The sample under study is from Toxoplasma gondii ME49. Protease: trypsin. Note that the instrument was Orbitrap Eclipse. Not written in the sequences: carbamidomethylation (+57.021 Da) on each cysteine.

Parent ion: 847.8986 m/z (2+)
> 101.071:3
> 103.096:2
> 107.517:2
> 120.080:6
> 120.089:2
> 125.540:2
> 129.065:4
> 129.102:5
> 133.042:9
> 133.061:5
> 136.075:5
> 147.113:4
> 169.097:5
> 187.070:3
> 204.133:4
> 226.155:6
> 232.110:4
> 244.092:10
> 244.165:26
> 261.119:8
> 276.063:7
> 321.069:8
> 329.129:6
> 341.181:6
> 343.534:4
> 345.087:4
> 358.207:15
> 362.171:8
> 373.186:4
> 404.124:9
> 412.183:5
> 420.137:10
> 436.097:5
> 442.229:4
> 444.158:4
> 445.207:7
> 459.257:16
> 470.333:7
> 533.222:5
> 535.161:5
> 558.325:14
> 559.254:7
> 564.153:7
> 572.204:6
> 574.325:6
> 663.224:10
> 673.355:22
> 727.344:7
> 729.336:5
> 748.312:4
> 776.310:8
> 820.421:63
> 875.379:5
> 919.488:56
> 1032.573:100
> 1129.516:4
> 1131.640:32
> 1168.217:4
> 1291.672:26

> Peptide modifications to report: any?
No, there is none to report.

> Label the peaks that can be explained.
a2 101.071, immonium F 120.080, b2 129.065, y1-H2O 129.102, immonium C(cam) 133.042, y1 147.113, int(AD) 187.070, y2-H2O 226.155, b3 244.092, y2 244.165, int(DC) 276.063, int(CC) 321.069, y3-NH3 341.181, y3 358.207, int(VFD) 362.171, b4 404.124, int(CCV) 420.137, int(DCC) 436.097, y4-NH3 442.229, y4 459.257, int(CCVL) 533.222, int(DCCV) 535.161, y5 558.325, b5 564.153, b6 663.224, y6 673.355, a7 748.312, b7 776.310, y7 820.421, b8 875.379, y8 919.488, y9 1032.573, y10 1131.640, y11 1291.672

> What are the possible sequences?
GADCCVLVFDVTNPK (confidence 0.99)

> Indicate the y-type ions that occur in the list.
y1, y2, y3, y4, y5, y6, y7, y8, y9, y10 and y11.